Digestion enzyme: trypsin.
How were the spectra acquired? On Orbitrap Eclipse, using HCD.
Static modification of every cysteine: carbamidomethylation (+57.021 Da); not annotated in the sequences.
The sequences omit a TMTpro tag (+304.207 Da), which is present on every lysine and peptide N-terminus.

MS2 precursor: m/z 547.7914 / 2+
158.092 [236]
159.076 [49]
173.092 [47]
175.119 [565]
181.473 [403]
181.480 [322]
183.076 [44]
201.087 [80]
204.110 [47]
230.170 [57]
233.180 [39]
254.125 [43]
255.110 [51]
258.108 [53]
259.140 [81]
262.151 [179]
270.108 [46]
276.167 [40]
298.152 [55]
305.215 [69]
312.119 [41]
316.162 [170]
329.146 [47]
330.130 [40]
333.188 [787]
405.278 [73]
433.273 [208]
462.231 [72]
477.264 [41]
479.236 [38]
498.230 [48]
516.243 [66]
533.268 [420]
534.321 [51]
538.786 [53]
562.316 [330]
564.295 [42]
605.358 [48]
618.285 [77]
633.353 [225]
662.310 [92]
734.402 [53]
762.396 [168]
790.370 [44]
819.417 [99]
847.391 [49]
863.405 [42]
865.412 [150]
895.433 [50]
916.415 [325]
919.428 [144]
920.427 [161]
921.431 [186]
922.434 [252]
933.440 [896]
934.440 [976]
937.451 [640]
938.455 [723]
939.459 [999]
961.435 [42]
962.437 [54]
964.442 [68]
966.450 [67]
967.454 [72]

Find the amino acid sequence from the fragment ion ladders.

The precursor sits at m/z 547.7914 with charge 2+, so the neutral mass is 1093.568 Da.

y series (read from the C-terminus; start 19.018, water plus a proton):
y1 175.119: +156.101 = R
y2 276.167: +101.048 = T
y3 333.188: +57.021 = G
y4 462.231: +129.043 = E
y5 533.268: +71.037 = A
y6 662.310: +129.042 = E
The whole peptide (MH+) lies 432.27 above the last y ion, matching Q with the terminal +304.21

b-ion ladder, read starting at the N-terminus, from a single proton (1.007):
b1 433.273: +432.266 = Q with the terminal +304.21
b2 562.316: +129.043 = E
b3 633.353: +71.037 = A
b4 762.396: +129.043 = E
b5 819.417: +57.021 = G
Between the last b ion and the whole peptide (MH+ - H2O): 257.15 = a gap that fits R + T (order open)

We match the spectrum to QEAEGTR, calculated mass 1093.569 Da.

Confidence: 99%
Labelled peaks: 175.119 y1, 276.167 y2, 333.188 y3, 462.231 y4, 533.268 y5, 662.310 y6, 433.273 b1, 562.316 b2, 633.353 b3, 762.396 b4, 819.417 b5, 158.092 y1-17, 259.140 y2-17, 316.162 y3-17, 516.243 y5-17, 405.278 a1, 534.321 a2, 605.358 a3, 734.402 a4, 538.786 precursor-18(2+), 258.108 internal-AEG, 312.119 internal-EAE-18, 330.130 internal-EAE, 305.215 cleaved tag